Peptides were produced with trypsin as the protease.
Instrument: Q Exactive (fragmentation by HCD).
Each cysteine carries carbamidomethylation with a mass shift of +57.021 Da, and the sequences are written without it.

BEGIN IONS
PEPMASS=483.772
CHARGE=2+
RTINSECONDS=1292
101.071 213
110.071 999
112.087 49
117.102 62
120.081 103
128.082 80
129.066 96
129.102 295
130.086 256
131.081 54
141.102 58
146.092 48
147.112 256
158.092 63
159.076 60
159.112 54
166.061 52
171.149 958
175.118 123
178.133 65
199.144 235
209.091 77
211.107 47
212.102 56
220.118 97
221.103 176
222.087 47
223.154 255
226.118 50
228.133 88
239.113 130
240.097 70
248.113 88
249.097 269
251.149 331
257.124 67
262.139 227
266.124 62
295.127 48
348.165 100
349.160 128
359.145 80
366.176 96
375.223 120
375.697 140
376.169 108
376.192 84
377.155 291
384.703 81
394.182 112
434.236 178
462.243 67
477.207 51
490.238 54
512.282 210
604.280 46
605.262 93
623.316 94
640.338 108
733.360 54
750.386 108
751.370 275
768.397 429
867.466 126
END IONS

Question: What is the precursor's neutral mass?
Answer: Take the m/z, subtract 1.00728, multiply what remains by 2, and you get 965.529 Da.

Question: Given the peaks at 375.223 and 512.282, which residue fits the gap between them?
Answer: Gap: 137.059 | Match: histidine (H) | Residue mass: 137.059

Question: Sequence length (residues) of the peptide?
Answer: Residue count: 8.

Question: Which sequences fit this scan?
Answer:
  VVQQHLDK [99%]

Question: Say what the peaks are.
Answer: 101.071 = imm Q; 110.071 = imm H; 129.102 = y1-H2O; 130.086 = y1-NH3; 147.112 = y1; 171.149 = a2; 199.144 = b2; 223.154 = int. HL-CO; 228.133 = int. VQ; 251.149 = int. HL; 257.124 = int. QQ; 262.139 = y2; 266.124 = int. QH; 366.176 = int. HLD; 375.223 = y3; 375.697 = y6-H2O++; 376.192 = y6-NH3++; 384.703 = y6++; 394.182 = int. QQH; 434.236 = y7++; 512.282 = y4; 623.316 = y5-NH3; 640.338 = y5; 750.386 = y6-H2O; 751.370 = y6-NH3; 768.397 = y6; 867.466 = y7

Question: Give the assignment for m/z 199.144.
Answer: Ion b2 is the peak at m/z 199.144: the first 2 residues (VV), charge 1+.

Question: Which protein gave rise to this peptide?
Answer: Adenylate kinase isoenzyme 1 (Bm14014, A0A0H5S4P3), residues 197 to 204.

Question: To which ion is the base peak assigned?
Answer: m/z 110.071 is assigned as imm H, that is, the immonium ion of histidine.

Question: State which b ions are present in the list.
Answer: b2.